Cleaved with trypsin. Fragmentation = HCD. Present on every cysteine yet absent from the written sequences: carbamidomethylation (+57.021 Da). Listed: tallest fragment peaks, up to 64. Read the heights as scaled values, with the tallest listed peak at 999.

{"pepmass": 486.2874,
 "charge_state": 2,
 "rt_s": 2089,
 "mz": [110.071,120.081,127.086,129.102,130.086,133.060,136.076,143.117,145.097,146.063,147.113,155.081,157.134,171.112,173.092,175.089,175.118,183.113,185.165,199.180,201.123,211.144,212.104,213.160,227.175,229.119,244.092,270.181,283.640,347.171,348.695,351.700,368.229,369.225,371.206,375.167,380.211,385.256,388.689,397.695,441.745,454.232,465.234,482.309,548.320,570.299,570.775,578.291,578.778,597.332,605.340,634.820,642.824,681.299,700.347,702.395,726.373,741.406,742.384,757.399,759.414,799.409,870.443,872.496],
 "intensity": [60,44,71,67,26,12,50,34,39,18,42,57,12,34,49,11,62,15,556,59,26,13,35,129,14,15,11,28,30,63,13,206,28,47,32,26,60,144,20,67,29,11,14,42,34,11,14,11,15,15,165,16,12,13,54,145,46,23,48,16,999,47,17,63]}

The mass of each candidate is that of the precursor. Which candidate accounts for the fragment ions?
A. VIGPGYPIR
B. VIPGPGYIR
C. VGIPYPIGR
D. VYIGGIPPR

A
Tally of matched b and y ions: 11 for A, 6 for B, 6 for C and 4 for D.

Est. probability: 99%
Fragment ions: 175.118 is y1, 385.256 is y3, 548.320 is y4, 605.340 is y5, 702.395 is y6, 351.700 is y6++, 759.414 is y7, 380.211 is y7++, 872.496 is y8, 213.160 is b2, 270.181 is b3, 368.229 is y3-NH3, 742.384 is y7-NH3, 185.165 is a2, 127.086 is int GP-CO, 143.117 is int IG-CO, 155.081 is int GP, 171.112 is int IG, 211.144 is int PI, 212.104 is int GPG, 375.167 is int GPGY, 136.076 is imm Y